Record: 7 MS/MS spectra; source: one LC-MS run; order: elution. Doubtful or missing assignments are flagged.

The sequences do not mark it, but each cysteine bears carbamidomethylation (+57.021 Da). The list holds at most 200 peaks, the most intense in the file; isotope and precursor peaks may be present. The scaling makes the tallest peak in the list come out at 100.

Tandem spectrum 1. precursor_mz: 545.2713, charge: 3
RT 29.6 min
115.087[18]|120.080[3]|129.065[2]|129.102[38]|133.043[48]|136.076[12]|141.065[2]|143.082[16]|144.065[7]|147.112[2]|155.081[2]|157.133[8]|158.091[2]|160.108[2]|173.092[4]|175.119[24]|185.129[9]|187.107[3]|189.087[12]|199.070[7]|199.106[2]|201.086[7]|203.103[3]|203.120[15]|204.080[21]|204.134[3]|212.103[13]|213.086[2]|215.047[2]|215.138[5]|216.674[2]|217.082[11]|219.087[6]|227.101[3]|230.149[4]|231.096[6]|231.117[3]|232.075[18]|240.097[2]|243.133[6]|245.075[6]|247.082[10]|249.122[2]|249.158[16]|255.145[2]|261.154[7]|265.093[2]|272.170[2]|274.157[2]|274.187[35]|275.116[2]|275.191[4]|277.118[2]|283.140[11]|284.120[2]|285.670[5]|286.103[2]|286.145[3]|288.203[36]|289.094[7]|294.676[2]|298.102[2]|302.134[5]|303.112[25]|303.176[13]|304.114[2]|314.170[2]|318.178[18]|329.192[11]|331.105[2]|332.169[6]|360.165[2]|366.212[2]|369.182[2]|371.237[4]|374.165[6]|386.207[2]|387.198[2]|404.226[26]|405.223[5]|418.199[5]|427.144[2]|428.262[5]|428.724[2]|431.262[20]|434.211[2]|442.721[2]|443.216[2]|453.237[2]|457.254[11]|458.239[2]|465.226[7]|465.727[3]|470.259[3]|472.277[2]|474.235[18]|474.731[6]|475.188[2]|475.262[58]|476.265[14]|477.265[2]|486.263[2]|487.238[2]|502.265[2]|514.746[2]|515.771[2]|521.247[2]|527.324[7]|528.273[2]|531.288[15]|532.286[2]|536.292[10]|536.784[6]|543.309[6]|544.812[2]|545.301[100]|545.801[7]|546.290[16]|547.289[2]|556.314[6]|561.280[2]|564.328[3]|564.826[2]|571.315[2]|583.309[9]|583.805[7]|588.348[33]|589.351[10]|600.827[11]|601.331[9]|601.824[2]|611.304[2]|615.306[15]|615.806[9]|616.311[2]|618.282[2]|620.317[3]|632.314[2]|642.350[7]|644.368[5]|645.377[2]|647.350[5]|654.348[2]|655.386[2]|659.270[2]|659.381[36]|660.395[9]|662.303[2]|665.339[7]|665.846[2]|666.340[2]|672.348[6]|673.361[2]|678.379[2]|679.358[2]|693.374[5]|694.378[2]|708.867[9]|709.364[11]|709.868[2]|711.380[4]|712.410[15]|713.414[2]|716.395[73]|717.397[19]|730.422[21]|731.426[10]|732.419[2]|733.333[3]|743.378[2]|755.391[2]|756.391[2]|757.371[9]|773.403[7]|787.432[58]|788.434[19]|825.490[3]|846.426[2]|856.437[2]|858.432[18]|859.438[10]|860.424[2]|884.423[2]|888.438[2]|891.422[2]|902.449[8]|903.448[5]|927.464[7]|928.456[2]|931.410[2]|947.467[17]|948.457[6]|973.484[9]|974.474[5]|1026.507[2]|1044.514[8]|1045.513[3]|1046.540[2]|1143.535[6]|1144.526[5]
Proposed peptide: DTSEGIYRPGPADVR selected as M+1 (prob. 80%)
Marked peaks: imm Y 136.08, y(1)-17 158.09, y(1) 175.12, a(2) 189.09, b(2)-18 199.07, b(2) 217.08, y(2) 274.19, y(2) M+1 275.19, b(3)-18 286.10, y(9)^2 515.77, y(11)^2 600.83, y(11)^2 M+1 601.33, y(7)-18 693.37, y(7)-18 M+1 694.38, y(13)^2 708.87, y(13)^2 M+1 709.36, y(13)^2 M+2 709.87, y(7) 711.38

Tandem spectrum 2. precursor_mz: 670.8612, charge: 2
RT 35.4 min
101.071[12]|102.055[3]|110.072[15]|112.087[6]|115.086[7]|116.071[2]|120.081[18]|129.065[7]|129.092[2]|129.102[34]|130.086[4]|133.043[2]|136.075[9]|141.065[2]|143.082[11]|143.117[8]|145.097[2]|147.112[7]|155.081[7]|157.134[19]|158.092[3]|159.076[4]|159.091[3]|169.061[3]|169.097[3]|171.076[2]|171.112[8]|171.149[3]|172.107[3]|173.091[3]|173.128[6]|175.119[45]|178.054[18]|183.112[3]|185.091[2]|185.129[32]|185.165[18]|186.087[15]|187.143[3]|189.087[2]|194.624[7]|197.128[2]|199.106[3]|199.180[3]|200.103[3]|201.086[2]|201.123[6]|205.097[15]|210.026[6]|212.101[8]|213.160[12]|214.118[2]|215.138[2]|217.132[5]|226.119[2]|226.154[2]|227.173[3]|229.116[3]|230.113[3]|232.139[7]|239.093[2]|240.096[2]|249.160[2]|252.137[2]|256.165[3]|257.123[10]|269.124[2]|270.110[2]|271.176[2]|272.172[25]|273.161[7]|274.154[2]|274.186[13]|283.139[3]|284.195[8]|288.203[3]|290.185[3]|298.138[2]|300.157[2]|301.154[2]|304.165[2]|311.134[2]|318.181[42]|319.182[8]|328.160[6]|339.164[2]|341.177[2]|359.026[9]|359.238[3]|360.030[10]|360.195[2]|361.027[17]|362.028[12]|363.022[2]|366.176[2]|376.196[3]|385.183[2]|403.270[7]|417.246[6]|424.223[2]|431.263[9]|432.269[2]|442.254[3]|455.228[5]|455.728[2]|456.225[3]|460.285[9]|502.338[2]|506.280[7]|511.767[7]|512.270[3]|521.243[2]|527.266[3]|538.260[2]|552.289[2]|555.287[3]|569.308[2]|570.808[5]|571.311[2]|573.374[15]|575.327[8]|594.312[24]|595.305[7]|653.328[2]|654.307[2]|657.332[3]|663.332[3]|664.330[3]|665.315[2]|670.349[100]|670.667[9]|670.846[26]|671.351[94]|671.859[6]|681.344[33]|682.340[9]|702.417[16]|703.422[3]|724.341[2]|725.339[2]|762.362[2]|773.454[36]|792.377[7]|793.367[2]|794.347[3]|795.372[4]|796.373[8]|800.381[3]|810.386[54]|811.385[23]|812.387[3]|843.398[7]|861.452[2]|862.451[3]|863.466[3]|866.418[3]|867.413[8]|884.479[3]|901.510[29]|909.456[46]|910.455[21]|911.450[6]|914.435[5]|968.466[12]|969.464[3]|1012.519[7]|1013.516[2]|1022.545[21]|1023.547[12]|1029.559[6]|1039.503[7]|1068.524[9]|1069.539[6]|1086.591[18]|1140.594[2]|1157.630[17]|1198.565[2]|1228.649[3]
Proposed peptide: FGILVESPHQGR selected as M+1 (prob. 99%)
Marked peaks: imm Q 101.07, imm E 102.06, imm H 110.07, imm R-17 112.09, imm F 120.08, y(1)-17 158.09, y(1) 175.12, b(2) 205.10, y(2) 232.14, int. GIL 284.20, a(3) 290.19, b(3) 318.18, b(3) M+1 319.18, y(6)^2 341.18, y(3) 360.20, a(4) 403.27, b(4) 431.26, b(4) M+1 432.27, y(8)^2 455.23, y(8)^2 M+1 455.73, y(9)^2 511.77, y(9)^2 M+1 512.27, y(5) 594.31, y(6)-18 663.33, y(6)-18 M+1 664.33, y(6) 681.34, y(7)-18 792.38, y(7)-17 793.37, y(7) 810.39, y(7) M+1 811.39, y(7) M+2 812.39, y(8) 909.46, y(8) M+1 910.46, y(9) 1022.55, y(9) M+1 1023.55

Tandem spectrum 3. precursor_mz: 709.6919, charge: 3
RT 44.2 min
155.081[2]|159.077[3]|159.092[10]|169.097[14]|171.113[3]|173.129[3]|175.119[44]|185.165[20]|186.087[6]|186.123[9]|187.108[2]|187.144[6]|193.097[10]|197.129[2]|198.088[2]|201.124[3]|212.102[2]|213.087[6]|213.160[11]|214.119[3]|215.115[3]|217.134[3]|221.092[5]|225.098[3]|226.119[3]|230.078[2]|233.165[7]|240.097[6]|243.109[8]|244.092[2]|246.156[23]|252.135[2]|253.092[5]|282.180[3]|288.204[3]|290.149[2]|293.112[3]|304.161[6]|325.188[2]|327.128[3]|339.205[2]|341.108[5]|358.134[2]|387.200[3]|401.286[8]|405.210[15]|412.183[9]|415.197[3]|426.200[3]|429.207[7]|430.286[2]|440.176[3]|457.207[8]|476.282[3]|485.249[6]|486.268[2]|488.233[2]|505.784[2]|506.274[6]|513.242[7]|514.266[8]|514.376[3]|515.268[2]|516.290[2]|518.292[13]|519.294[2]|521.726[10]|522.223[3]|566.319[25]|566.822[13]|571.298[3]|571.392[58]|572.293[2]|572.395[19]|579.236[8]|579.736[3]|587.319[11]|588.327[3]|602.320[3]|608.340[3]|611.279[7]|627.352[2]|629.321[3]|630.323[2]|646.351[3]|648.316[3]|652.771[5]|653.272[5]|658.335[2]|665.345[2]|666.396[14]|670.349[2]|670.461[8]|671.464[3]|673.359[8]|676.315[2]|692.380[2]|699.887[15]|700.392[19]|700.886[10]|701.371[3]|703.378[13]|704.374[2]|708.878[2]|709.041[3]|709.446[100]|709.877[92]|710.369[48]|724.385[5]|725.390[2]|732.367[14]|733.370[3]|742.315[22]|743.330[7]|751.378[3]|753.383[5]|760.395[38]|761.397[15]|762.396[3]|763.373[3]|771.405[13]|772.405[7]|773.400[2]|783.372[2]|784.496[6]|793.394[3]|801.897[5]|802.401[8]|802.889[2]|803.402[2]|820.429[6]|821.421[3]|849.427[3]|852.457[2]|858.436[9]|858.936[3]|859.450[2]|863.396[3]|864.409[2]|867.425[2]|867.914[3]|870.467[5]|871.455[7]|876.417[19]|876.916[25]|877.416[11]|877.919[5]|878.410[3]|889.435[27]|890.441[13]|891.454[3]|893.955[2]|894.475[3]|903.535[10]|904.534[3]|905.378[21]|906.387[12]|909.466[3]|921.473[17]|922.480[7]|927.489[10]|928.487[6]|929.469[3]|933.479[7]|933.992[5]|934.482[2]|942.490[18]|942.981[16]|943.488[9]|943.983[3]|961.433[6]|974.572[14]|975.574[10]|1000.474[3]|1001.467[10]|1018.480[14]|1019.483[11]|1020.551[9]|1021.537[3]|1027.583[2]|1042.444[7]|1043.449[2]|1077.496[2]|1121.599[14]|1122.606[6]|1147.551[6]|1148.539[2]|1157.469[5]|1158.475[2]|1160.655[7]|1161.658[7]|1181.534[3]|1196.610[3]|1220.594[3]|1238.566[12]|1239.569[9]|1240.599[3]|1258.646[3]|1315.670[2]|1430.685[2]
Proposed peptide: GGQPALTADGHTVTFAQLDAR selected as M+1 (prob. 99%)
Marked peaks: y(1) 175.12, a(3) 215.12, b(3)-18 225.10, b(3) 243.11, y(2) 246.16, b(6)-18 506.27, y(5) 602.32, y(12)^2 658.34, y(6) 673.36, y(14)^2 751.38, b(9)-18 793.39, y(15)^2 801.90, y(15)^2 M+1 802.40, y(7) 820.43, y(16)-18^2 849.43, y(16)^2 858.44, y(16)^2 M+1 858.94, y(17)^2 893.96, y(8) 921.47, y(8) M+1 922.48, y(18)-18^2 933.48, y(18)^2 942.49, y(9) 1020.55, y(10) 1121.60, y(10) M+1 1122.61, y(11) 1258.65, y(12) 1315.67, y(13) 1430.69

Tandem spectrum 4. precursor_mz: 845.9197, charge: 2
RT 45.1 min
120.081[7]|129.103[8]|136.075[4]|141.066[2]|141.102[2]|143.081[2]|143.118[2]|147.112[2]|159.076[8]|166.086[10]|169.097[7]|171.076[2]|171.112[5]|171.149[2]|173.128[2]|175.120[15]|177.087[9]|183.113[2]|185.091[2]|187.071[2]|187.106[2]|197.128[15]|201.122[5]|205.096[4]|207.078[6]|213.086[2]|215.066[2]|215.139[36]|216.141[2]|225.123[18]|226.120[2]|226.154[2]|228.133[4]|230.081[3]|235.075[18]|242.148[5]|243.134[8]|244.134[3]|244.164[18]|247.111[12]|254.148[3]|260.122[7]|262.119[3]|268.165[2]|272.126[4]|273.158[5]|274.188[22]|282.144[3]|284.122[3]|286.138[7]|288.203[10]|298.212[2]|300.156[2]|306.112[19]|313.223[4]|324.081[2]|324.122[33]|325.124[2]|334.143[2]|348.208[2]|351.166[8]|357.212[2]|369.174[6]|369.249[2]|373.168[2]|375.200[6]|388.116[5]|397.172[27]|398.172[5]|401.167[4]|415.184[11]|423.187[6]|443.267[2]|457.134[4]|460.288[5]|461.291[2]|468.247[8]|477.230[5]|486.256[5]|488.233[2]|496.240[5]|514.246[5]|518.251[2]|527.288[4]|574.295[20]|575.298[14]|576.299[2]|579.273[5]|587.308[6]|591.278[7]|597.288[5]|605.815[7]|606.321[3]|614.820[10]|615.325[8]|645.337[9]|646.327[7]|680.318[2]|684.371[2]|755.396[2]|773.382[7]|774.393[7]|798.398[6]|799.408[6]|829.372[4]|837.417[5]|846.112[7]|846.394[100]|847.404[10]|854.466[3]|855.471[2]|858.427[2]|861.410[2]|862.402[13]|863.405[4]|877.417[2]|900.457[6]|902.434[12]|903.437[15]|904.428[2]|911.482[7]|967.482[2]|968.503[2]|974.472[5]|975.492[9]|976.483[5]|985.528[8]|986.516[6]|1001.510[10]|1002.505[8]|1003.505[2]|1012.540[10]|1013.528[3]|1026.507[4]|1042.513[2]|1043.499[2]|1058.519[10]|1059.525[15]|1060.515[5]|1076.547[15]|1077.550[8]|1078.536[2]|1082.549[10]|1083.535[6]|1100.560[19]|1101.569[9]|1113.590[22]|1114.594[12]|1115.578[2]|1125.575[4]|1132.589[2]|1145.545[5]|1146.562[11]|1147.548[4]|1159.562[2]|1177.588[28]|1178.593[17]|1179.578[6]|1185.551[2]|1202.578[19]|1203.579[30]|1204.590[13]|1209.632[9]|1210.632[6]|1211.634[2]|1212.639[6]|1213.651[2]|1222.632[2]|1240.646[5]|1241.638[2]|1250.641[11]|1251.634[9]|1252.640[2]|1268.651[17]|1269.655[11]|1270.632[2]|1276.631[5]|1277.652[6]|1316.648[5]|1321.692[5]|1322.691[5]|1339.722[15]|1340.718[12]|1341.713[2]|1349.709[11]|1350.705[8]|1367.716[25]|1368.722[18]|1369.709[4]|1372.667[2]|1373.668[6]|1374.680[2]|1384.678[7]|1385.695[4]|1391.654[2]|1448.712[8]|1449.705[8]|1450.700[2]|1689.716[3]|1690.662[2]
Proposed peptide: ELGDVTTLRDPAVM[Oxidation]SA (prob. 99%)
Marked peaks: int. PA-28 141.10, int. LG-28 143.12, y(2)-18 159.08, int. PA 169.10, int. LG 171.11, int. VT-28 173.13, y(2) 177.09, int. VT-18 183.11, int. DP-28 185.09, int. VT 201.12, int. M[Oxidation]S-28 207.08, int. DP 213.09, a(2) 215.14, a(2) M+1 216.14, b(2)-18 225.12, int. M[Oxidation]S 235.08, b(2) 243.13, int. VM[Oxidation] 247.11, y(3)-64 260.12, int. PAV 268.17, int. GDV 272.13, b(3)-18 282.14, int. DPA 284.12, int. LGD 286.14, b(3) 300.16, y(3)-18 306.11, y(3) 324.12, y(3) M+1 325.12, int. VM[Oxidation]S 334.14, b(4)-18 397.17, b(4)-18 M+1 398.17, b(4) 415.18, y(4) 423.19, a(5) 486.26, b(5)-18 496.24, b(5) 514.25, y(6) 591.28, b(6)-18 597.29, b(13)^2 684.37, prec-17^2 837.42, y(8) 862.40, y(8) M+1 863.41, b(9)-17 968.50, y(9) 975.49, b(9) 985.53, y(10)-64 1012.54, y(10)-18 1058.52, y(10)-17 1059.53, y(10) 1076.55, y(10) M+1 1077.55, b(10)-18 1082.55, b(10)-17 1083.54, b(10) 1100.56, b(10) M+1 1101.57, y(11)-64 1113.59, y(11)-64 M+1 1114.59, y(11)-18 1159.56, y(11) 1177.59, y(11) M+1 1178.59, b(11)-18 1179.58, a(12) 1240.65, b(12)-18 1250.64, b(12)-18 M+1 1251.63, b(12)-18 M+2 1252.64, b(12) 1268.65, b(12) M+1 1269.66, a(13) 1339.72, a(13) M+1 1340.72, a(13) M+2 1341.71, b(13)-18 1349.71, b(13)-18 M+1 1350.71, b(13) 1367.72, b(13) M+1 1368.72, y(13)-18 1373.67, y(13)-18 M+1 1374.68, y(14) 1448.71, y(14) M+1 1449.71, y(14) M+2 1450.70

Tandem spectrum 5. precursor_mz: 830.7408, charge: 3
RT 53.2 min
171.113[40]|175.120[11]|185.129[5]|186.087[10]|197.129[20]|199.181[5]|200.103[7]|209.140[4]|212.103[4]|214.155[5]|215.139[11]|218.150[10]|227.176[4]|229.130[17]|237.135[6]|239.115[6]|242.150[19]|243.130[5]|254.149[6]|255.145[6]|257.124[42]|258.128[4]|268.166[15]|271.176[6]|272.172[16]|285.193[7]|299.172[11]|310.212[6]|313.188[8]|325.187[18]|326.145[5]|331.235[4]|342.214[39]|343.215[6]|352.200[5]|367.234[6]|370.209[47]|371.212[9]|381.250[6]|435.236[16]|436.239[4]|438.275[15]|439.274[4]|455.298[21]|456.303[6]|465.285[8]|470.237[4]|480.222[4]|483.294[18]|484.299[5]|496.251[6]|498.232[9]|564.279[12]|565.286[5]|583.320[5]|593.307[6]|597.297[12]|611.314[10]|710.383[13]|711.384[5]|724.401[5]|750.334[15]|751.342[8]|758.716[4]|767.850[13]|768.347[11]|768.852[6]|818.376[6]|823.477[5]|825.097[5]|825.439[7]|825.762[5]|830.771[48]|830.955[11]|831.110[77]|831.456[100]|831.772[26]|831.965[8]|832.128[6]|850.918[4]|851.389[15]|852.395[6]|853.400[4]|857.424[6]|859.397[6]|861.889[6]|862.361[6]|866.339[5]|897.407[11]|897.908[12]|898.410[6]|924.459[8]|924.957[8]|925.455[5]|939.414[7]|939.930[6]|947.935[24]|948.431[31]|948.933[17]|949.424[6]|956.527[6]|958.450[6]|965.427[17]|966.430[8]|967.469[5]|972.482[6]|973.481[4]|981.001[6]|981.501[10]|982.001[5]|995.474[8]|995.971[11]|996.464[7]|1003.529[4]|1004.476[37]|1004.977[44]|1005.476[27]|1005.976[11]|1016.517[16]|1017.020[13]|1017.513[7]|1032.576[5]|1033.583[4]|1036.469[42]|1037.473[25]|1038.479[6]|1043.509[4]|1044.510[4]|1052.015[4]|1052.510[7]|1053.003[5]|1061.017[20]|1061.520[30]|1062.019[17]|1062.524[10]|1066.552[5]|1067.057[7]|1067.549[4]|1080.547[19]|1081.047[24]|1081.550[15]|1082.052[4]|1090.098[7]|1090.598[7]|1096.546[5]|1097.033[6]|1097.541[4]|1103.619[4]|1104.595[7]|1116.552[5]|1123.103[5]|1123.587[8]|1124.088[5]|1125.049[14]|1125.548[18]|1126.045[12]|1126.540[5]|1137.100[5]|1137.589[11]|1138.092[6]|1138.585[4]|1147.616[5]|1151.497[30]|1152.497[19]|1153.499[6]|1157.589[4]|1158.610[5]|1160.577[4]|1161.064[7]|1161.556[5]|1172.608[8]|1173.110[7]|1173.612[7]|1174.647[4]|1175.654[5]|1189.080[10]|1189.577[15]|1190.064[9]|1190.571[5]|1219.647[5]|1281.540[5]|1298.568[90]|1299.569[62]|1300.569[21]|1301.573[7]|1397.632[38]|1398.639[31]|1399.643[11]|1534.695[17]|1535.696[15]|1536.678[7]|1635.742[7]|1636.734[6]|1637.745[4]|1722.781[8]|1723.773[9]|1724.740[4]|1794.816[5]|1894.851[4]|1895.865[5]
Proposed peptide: LGAGAILTASTHVFDANTGEEYPR (prob. 90%)
Marked peaks: b(2) 171.11, y(1) 175.12, int. AI 185.13, int. AN 186.09, int. LT-18 197.13, int. IL-28 199.18, int. AGA 200.10, int. HV-28 209.14, a(3) 214.16, int. LT 215.14, int. IL 227.18, int. HV 237.14, int. TH 239.12, b(3) 242.15, y(2)-17 255.15, int. GAGA 257.12, int. GAGA M+1 258.13, a(4) 271.18, y(2) 272.17, b(4) 299.17, int. AGAI 313.19, int. STH 326.15, a(5) 342.21, a(5) M+1 343.22, b(5)-18 352.20, b(5) 370.21, b(5) M+1 371.21, y(3) 435.24, y(3) M+1 436.24, a(6) 455.30, a(6) M+1 456.30, b(6)-18 465.29, b(6) 483.29, b(6) M+1 484.30, y(4) 564.28, y(4) M+1 565.29, y(13)^2 767.85, y(13)^2 M+1 768.35, y(13)^2 M+2 768.85, y(14)^2 818.38, y(7) 851.39, y(7) M+1 852.40, y(7) M+2 853.40, y(15)^2 861.89, y(16)^2 897.41, y(16)^2 M+1 897.91, y(16)^2 M+2 898.41, y(17)-17^2 939.41, y(17)^2 947.94, y(17)^2 M+1 948.43, y(17)^2 M+2 948.93, y(8) 965.43, y(8) M+1 966.43, y(18)-18^2 995.47, y(18)-18^2 M+1 995.97, y(18)-18^2 M+2 996.46, y(18)^2 1004.48, y(18)^2 M+1 1004.98, y(18)^2 M+2 1005.48, y(18)^2 M+3 1005.98, y(9) 1036.47, y(9) M+1 1037.47, y(9) M+2 1038.48, y(19)-18^2 1052.02, y(19)-17^2 1052.51, y(19)-17^2 M+1 1053.00, y(19)^2 1061.02, y(19)^2 M+1 1061.52, y(19)^2 M+2 1062.02, y(19)^2 M+3 1062.52, y(20)^2 1096.55, y(21)^2 1125.05, y(21)^2 M+1 1125.55, y(21)^2 M+2 1126.05, y(21)^2 M+3 1126.54, y(10) 1151.50, y(10) M+1 1152.50, y(10) M+2 1153.50, y(22)^2 1160.58, b(13)-18 1174.65, b(13)-18 M+1 1175.65, y(23)^2 1189.08, y(23)^2 M+1 1189.58, y(11)-17 1281.54, y(11) 1298.57, y(11) M+1 1299.57, y(11) M+2 1300.57, y(11) M+3 1301.57, y(12) 1397.63, y(12) M+1 1398.64, y(12) M+2 1399.64, y(13) 1534.70, y(13) M+1 1535.70, y(14) 1635.74, y(14) M+1 1636.73, y(14) M+2 1637.75, y(15) 1722.78, y(15) M+1 1723.77, y(17) 1894.85, y(17) M+1 1895.87

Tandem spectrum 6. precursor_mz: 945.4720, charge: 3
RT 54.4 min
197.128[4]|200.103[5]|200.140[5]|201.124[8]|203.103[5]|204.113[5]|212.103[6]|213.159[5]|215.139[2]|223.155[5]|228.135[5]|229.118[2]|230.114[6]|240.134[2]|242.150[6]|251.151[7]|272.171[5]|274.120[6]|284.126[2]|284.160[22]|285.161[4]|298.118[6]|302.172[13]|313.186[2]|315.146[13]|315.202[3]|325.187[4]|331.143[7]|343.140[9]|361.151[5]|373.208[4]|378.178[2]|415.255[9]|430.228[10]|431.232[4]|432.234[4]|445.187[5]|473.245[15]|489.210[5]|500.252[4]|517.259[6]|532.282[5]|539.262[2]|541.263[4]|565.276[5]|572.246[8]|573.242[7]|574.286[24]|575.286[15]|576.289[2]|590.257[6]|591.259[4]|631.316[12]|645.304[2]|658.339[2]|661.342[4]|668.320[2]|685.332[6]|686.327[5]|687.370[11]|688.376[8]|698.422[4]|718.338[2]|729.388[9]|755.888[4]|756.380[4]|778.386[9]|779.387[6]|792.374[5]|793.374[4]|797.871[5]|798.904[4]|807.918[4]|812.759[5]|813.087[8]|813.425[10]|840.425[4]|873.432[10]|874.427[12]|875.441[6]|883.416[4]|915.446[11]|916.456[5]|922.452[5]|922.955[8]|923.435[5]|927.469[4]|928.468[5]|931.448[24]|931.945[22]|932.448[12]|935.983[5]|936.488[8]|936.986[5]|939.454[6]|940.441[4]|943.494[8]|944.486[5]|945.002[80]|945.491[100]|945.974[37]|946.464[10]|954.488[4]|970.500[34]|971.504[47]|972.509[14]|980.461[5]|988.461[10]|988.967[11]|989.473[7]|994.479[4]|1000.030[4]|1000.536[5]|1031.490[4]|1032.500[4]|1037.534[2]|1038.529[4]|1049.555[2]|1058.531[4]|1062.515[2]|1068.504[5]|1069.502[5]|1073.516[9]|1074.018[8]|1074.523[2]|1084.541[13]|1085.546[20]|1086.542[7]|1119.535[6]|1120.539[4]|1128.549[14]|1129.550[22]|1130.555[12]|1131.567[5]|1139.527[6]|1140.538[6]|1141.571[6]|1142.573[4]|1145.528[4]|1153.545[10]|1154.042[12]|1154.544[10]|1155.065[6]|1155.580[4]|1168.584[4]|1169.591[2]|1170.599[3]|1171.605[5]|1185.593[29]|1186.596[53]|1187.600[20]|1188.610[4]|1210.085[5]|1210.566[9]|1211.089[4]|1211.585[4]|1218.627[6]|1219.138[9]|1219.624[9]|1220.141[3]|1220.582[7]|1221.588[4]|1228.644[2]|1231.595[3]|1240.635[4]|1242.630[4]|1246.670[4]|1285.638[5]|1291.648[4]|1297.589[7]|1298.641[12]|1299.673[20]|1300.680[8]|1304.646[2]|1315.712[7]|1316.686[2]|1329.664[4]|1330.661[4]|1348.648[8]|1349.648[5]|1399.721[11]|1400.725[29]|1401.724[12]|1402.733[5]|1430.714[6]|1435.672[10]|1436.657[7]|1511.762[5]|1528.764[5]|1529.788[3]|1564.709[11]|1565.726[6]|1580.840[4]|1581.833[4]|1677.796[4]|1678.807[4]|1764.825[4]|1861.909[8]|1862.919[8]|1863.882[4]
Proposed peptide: TTVLLCGINPSLESGATGFHFGTPSNR selected as M+1 (prob. 99%)
Marked peaks: b(2) 203.10, int. GAT-18 212.10, int. GAT 230.11, b(3)-18 284.16, b(3)-18 M+1 285.16, b(3) 302.17, int. INP 325.19, int. LCG 331.14, b(4) 415.26, int. CGIN 445.19, y(4) 473.25, y(5) 574.29, y(5) M+1 575.29, y(5) M+2 576.29, y(6) 631.32, y(14)^2 718.34, y(7) 778.39, y(7) M+1 779.39, y(8) 915.45, y(8) M+1 916.46, y(18)-18^2 922.45, y(18)-18^2 M+1 922.96, y(18)^2 931.45, y(18)^2 M+1 931.95, y(18)^2 M+2 932.45, prec-17^3 939.45, y(19)^2 988.46, y(19)^2 M+1 988.97, y(19)^2 M+2 989.47, y(9) 1062.52, y(21)^2 1073.52, y(21)^2 M+1 1074.02, y(21)^2 M+2 1074.52, y(10) 1119.54, y(10) M+1 1120.54, y(22)^2 1153.55, y(22)^2 M+1 1154.04, y(22)^2 M+2 1154.54, y(23)^2 1210.09, y(11) 1220.58, y(11) M+1 1221.59, y(13) 1348.65, y(13) M+1 1349.65, y(14) 1435.67, y(15) 1564.71, y(16) 1677.80, y(16) M+1 1678.81, y(17) 1764.83, y(18) 1861.91, y(18) M+1 1862.92

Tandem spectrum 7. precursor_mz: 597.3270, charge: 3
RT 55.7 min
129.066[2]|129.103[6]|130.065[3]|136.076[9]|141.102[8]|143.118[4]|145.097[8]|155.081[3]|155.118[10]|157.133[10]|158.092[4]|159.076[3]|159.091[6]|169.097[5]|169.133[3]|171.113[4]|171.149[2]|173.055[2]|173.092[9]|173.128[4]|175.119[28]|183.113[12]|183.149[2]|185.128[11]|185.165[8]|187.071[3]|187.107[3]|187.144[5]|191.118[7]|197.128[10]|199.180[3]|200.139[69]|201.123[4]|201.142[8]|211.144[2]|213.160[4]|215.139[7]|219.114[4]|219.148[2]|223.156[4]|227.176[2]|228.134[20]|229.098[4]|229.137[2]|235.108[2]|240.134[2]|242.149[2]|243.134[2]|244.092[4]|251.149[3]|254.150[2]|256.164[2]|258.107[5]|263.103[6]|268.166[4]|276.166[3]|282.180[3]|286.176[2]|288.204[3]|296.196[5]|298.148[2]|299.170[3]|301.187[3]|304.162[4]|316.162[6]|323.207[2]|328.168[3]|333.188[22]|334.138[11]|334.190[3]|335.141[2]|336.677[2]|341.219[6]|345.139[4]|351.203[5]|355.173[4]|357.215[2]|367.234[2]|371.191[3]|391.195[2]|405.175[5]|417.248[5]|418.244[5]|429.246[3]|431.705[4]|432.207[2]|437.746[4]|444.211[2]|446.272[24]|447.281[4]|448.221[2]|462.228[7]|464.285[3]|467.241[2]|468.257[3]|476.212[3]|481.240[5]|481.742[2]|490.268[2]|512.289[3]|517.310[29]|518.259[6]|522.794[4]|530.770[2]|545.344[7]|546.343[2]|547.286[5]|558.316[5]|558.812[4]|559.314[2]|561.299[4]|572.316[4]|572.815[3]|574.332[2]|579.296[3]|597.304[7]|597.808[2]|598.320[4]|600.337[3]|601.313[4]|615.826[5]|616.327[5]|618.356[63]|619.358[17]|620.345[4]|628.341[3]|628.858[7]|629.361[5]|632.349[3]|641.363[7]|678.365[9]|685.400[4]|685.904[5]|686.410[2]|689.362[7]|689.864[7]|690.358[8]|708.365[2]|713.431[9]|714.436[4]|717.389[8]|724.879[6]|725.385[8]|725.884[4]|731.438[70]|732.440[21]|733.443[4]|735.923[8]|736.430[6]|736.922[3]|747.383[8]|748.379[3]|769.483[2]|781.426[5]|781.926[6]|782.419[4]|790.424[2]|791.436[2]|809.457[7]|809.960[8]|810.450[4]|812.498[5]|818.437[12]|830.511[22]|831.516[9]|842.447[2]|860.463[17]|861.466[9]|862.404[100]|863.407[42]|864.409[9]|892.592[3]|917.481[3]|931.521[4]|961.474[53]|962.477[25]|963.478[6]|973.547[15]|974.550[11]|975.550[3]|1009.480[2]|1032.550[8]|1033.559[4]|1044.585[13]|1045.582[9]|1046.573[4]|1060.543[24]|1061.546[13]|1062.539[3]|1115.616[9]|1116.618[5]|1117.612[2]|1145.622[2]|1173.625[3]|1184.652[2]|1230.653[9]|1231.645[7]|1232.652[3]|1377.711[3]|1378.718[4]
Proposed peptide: NILAFDAALEWKIER selected as M+1 (prob. 99%)
Marked peaks: y(1)-17 158.09, imm W 159.09, y(1) 175.12, a(2) 200.14, a(2) M+1 201.14, b(2) 228.13, b(2) M+1 229.14, int. AAL 256.16, int. DAA 258.11, y(2) 304.16, b(3)-18 323.21, int. AFD 334.14, int. AFD M+1 335.14, b(3) 341.22, int. DAAL 371.19, int. AFDA 405.18, y(3) 417.25, y(8)^2 522.79, y(4) 545.34, y(4) M+1 546.34, y(9)^2 558.32, y(10)^2 615.83, y(10)^2 M+1 616.33, y(11)^2 689.36, y(11)^2 M+1 689.86, y(12)^2 724.88, y(12)^2 M+1 725.39, y(12)^2 M+2 725.88, y(13)^2 781.43, y(13)^2 M+1 781.93, y(6)-18 842.45, y(6) 860.46, y(6) M+1 861.47, y(7) 973.55, y(7) M+1 974.55, y(7) M+2 975.55, y(8) 1044.59, y(8) M+1 1045.58, y(9) 1115.62, y(9) M+1 1116.62, y(9) M+2 1117.61, y(10) 1230.65, y(11) 1377.71, y(11) M+1 1378.72

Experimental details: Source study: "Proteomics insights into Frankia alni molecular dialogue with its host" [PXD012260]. Sample organism: Frankia alni ACN14a. Proteins briefly run into SDS-PAGE, excised as a single band, trypsin-digested; peptides analysed by nanoLC-MS/MS on a Q Exactive HF. Experimental condition: strain: ACN14a. The digest was prepared with trypsin.